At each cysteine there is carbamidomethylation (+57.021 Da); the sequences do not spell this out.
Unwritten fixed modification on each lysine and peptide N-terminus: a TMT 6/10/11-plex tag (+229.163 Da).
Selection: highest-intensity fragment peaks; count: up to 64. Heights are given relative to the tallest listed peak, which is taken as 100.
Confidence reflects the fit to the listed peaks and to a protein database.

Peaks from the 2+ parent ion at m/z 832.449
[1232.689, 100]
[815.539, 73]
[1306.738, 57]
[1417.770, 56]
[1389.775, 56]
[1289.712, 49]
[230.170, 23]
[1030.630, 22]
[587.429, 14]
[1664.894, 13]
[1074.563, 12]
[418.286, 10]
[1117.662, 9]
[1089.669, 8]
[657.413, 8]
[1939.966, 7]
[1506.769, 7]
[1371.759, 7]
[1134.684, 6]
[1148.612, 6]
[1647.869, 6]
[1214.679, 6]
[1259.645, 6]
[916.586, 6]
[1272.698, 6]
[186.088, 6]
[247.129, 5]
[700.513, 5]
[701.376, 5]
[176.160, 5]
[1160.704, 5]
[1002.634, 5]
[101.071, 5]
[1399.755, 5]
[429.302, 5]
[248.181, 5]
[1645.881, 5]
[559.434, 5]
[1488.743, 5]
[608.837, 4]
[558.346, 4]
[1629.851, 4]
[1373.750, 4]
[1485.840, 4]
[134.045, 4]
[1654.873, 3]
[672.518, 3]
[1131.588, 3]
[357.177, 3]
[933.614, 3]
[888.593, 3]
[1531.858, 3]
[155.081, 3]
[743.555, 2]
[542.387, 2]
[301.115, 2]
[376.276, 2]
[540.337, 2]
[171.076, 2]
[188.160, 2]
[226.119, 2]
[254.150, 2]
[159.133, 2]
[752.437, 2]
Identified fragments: 134.05 [y1 +D] | 247.13 [y2 +L] | 587.43 [b1 +K] | 700.51 [b2 +L] | 815.54 [b3 +D] | 916.59 [b4 +T] | 1030.63 [b5 +N] | 1117.66 [b6 +S] | 1232.69 [b7 +D] | 1289.71 [b8 +G] | 1417.77 [b9 +Q] | 357.18 [y3-18] | 1214.68 [b7-18] | 1399.76 [b9-18] | 559.43 [a1] | 672.52 [a2] | 888.59 [a4] | 1002.63 [a5] | 1089.67 [a6] | 1389.78 [a9] | 186.09 [int GQ] | 301.12 [int DGQ] | 101.07 [imm(Q)] | 230.17 [intact tag]
Sequence: KLDTNSDGQLD (prob. 0.99)
Matched intensity: 66%; Cleavages seen: 10 of 10; Source protein: Protein S100-A11 (S100A11, P31949); Protein positions: 66-76

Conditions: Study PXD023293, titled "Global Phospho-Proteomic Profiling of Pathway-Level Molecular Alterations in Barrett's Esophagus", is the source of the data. Sample origin: Homo sapiens. Sample conditions: material: esophageal biopsy; multiplexed: Barrett's esophagus, paired adjacent normal and non-Barrett's control biopsies. The protease used was trypsin. The instrument in this experiment was Q Exactive HF-X. Processing: isotope clusters collapsed and converted to charge 1; other peaks left as measured.